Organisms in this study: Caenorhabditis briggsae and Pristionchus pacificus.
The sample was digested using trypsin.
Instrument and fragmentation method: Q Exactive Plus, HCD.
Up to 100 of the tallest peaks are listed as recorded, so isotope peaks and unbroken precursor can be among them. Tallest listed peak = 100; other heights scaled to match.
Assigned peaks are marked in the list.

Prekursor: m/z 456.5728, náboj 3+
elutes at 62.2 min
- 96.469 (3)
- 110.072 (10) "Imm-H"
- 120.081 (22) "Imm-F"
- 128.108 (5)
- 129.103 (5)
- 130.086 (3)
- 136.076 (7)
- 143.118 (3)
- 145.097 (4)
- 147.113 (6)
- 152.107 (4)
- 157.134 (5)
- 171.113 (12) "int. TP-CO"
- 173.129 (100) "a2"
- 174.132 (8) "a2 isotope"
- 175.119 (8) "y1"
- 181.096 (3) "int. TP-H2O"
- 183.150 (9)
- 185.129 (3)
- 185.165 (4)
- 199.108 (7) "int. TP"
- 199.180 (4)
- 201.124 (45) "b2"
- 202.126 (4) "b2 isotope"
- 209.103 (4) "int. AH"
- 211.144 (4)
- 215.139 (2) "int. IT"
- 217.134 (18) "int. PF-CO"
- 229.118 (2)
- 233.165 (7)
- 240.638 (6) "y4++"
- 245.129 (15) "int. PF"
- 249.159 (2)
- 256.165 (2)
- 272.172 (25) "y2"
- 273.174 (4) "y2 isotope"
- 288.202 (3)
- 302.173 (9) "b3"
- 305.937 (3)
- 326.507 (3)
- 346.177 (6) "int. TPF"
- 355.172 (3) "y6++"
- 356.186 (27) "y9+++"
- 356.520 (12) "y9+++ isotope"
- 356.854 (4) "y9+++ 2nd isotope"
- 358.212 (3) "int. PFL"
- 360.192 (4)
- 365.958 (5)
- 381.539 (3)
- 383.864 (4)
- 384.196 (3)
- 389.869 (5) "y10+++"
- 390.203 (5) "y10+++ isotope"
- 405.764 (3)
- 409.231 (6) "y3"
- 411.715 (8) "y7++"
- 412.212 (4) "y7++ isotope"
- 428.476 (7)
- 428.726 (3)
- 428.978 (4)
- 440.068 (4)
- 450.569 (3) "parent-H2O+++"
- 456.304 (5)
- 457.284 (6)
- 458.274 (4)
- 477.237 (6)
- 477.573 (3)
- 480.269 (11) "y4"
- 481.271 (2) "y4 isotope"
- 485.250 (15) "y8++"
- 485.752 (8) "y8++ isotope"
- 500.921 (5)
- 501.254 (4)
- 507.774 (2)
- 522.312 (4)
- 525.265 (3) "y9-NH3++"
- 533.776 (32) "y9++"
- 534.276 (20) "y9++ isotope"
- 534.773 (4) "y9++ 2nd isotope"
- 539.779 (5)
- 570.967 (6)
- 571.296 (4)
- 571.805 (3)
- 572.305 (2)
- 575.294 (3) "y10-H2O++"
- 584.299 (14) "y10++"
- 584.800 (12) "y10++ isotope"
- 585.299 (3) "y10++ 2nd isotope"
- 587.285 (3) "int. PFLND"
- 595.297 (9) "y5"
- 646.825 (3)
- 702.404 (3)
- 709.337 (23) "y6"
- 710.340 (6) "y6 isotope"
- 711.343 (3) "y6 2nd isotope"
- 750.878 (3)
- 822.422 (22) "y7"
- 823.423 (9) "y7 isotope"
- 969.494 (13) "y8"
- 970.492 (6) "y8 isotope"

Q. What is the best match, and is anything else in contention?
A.
  SITPFLNDAHPR	secure, 99%